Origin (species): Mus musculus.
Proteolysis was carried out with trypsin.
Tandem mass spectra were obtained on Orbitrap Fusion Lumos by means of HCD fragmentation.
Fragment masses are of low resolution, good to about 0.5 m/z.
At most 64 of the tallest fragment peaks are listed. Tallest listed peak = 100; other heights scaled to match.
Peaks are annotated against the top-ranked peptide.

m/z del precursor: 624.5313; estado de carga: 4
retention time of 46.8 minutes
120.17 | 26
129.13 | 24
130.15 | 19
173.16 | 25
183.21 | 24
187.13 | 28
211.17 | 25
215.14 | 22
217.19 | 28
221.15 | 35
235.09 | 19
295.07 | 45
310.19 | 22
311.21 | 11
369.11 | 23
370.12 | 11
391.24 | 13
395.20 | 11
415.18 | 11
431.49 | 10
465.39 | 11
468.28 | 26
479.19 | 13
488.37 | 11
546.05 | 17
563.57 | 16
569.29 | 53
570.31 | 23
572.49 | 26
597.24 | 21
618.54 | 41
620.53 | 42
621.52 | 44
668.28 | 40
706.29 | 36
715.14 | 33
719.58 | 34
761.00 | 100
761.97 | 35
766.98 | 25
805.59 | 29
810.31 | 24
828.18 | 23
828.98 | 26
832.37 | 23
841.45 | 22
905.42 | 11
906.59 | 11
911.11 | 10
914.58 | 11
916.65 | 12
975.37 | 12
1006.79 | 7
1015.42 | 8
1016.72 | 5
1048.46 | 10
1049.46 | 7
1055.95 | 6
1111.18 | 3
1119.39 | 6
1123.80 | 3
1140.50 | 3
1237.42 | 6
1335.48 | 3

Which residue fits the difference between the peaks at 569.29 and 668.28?
A difference of 98.99 is observed; it matches valine (V), residue mass 99.07.

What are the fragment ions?
310.19 y2, 468.28 y4, 569.29 y5, 668.28 y6, 1015.42 y9, 572.49 y10++, 761.00 y13++, 911.11 y16++, 415.18 b3, 546.05 b4, 395.20 b6++, 488.37 b8++, 1237.42 b10, 805.59 b13++, 914.58 b15++, 129.13 y1-H2O, 828.18 b7-H2O, 1335.48 b11-NH3, 905.42 b15-H2O++, 975.37 b8 or y17++, 120.17 imm F, 570.31 y5 13C

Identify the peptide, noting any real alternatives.
EREMENGEFDDKEAFVTSAYK (prob. 99%)

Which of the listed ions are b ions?
b3, b4, b6, b8, b10, b13 and b15.